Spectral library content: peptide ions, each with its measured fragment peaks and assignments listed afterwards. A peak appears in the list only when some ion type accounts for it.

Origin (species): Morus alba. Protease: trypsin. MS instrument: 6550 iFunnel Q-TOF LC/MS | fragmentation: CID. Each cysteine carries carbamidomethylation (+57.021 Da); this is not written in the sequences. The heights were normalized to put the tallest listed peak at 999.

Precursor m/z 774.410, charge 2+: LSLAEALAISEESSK
86.096	999	imm. L/I
201.121	306	b2
296.191	304	b3-H2O
314.168	146	int. LAE
321.169	171	y3
385.245	117	b4
496.270	167	b5-H2O
561.254	93	y5-H2O
567.314	244	b6-H2O
585.323	116	b6
666.293	270	y6
680.387	146	b7-H2O
698.416	282	b7
762.348	170	y7-NH3
765.404	421	parent-H2O^2+
779.372	258	y7
850.408	271	y8
882.518	123	b9
963.496	134	y9
1034.517	229	y10
1163.556	97	y11
Confidence: high

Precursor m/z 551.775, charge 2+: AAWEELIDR
86.096	999	imm. L/I
115.085	188	a2
143.079	336	b2
290.140	348	y2
403.237	391	y3
458.204	101	b4
472.228	268	y7-NH3^2+
480.737	254	y7^2+
516.321	97	y4
628.333	126	y5-NH3
645.347	76	y5
756.398	99	y6-H2O
774.393	98	y6
813.418	81	b7
960.480	129	y7
Confidence: fairly high